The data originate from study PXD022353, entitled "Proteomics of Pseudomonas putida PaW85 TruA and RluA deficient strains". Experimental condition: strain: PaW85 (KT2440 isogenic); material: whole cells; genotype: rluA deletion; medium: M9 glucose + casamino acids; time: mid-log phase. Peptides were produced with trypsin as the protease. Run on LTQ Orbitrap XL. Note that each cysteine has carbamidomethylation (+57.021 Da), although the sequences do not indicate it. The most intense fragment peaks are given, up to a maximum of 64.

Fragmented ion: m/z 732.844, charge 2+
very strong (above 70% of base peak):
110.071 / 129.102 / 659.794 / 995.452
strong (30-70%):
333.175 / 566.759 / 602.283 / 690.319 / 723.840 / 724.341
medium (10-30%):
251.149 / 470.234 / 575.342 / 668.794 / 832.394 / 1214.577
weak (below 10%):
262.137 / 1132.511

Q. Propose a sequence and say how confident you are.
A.
  RFEAADAAYHADK (almost certain)

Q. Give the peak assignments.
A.
- 110.071: immonium H
- 129.102: y1-H2O+
- 262.137: y2+
- 333.175: y3+
- 470.234: y4+
- 566.759: b10++
- 602.283: b11++
- 659.794: b12++
- 690.319: b6+
- 723.840: precursor-H2O++
- 724.341: precursor-H2O++ isotope
- 832.394: b8+
- 995.452: b9+
- 1132.511: b10+

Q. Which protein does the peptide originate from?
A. Sodium/proline symporter (putP, Q88D81), residues 530 to 542.

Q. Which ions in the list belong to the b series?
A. b6, b8, b9, b10, b11 and b12.

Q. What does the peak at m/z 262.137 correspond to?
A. m/z 262.137 = y2+; the last 2 residues (DK), charge 1+.